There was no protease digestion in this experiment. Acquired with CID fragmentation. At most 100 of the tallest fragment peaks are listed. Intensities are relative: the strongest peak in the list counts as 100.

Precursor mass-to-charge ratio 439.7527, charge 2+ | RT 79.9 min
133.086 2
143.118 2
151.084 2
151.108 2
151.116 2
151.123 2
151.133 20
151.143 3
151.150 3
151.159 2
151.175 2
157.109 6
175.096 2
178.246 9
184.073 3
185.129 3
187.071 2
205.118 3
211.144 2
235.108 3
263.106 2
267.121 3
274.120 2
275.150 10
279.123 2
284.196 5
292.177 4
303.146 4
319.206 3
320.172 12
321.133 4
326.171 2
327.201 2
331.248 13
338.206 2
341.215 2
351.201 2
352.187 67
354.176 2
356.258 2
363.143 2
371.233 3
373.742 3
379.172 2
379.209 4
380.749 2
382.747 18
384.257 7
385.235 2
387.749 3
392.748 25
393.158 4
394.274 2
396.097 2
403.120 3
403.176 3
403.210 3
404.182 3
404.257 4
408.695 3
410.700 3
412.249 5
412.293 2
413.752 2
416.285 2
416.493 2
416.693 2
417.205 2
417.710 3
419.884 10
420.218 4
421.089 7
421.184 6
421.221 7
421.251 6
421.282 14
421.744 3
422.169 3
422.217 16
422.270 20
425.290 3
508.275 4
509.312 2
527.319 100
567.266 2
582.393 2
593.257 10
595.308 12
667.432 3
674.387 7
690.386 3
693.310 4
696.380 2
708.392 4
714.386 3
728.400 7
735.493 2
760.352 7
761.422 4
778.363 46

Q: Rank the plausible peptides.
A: GIISGVFSV, 99%

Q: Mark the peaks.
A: a2+ at 143.118; y2+ at 205.118; b3+ at 284.196; y3+ at 352.187; y5+ at 508.275; b6-H2O+ at 509.312; b6+ at 527.319; y6+ at 595.308; b7+ at 674.387; y7-H2O+ at 690.386; y7+ at 708.392; b8+ at 761.422

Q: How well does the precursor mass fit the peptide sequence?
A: The m/z should be 439.7527 in theory, so the error is -0.1 ppm.

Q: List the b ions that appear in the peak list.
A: b3, b6, b7 and b8.